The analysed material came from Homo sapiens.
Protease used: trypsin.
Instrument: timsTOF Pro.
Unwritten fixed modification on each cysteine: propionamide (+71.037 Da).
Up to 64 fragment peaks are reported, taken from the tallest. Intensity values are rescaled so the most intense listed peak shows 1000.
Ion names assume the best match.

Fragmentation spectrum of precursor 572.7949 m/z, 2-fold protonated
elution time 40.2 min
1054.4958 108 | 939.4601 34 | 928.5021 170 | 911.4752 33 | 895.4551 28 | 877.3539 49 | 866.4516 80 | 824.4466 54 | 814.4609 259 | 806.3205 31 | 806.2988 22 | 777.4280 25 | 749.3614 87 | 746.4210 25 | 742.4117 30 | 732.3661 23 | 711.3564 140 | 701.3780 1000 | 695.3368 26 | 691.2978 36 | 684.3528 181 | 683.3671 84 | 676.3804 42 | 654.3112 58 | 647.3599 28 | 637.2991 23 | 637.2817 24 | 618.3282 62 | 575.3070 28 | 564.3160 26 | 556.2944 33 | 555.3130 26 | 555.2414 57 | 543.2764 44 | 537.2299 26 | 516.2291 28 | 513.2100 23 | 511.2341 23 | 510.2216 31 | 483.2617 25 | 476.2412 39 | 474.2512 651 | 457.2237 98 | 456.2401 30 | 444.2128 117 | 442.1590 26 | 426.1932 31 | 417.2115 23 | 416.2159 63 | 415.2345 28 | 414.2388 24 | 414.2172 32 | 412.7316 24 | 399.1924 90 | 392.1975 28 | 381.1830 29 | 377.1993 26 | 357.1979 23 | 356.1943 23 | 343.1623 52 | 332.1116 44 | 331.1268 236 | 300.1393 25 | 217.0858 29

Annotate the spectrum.
  217.0858 b2
  300.1393 internal PMA
  331.1268 b3
  343.1623 internal DNI
  356.1943 internal NIQ
  377.1993 y3
  416.2159 a4
  426.1932 b4-18
  444.2128 b4
  456.2401 y8-17^2+
  457.2237 y4-17
  474.2512 y4
  555.2414 b5-17
  556.2944 y5-17
  654.3112 b6-17
  684.3528 y6-17
  701.3780 y6
  814.4609 y7
  911.4752 y8-17
  928.5021 y8

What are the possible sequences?
TDNIQVPMAR, 99%

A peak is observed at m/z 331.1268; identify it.
That peak, m/z 331.1268, is b3: the first 3 residues (TDN), charge 1+.